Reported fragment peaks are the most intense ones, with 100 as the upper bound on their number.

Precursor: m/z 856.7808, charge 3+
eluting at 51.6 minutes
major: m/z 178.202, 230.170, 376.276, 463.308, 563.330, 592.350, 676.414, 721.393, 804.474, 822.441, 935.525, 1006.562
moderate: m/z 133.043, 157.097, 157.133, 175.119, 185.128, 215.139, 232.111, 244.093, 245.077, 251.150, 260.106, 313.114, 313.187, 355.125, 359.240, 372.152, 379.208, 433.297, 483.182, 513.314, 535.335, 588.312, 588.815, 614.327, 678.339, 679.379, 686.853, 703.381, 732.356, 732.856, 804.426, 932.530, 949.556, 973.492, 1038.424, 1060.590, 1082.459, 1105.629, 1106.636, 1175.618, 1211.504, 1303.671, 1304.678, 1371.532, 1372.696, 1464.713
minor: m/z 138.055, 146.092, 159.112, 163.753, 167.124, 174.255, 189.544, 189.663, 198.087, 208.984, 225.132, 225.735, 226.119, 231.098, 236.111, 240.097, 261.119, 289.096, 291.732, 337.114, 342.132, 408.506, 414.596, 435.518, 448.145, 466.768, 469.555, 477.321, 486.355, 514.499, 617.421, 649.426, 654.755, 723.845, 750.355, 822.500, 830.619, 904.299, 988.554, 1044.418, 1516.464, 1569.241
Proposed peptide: LAQIHIQQQDQC(cam)VAITEESK(tmt), probability 99%
Mods: carbamidomethylation on C12 and a TMT 6/10/11-plex tag on K20 | Chemical formula: C106[13C]4H183N30[15N]O37S | Precursor error: -0.4 ppm | Matched intensity: 64% | Species: Mus musculus
Peak labels: y1 (376.28), y2 (463.31), y3 (592.35), y4 (721.39), y5 (822.44), y6 (935.53), y7 (1006.56), y8 (1105.63), b2 (185.13), b3 (313.19), b5 (563.33), b6 (676.41), b7 (804.47), b8 (932.53), b8 2+ (466.77), b9 (1060.59), b10 (1175.62), b10 2+ (588.31), b11 (1303.67), b12 2+ (732.36), y4-H2O (703.38), y5-H2O (804.43), y7-H2O (988.55), b12-NH3 2+ (723.85), a2 (157.13), a5 (535.34), IT internal (215.14), TE internal (231.10), C(cam)V-CO internal (232.11), QD internal (244.09), IH internal (251.15), C(cam)V internal (260.11), QC(cam) internal (289.10), QQD internal (372.15), QIH internal (379.21), immonium C(cam) (133.04), cleaved tag (230.17), b10 2+ isotope (588.82), b12 2+ isotope (732.86), y8 isotope (1106.64)

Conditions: The sample is from Mus musculus. Peptides were generated by digestion with trypsin. Spectra were acquired by HCD fragmentation; the instrument was Orbitrap Fusion Lumos.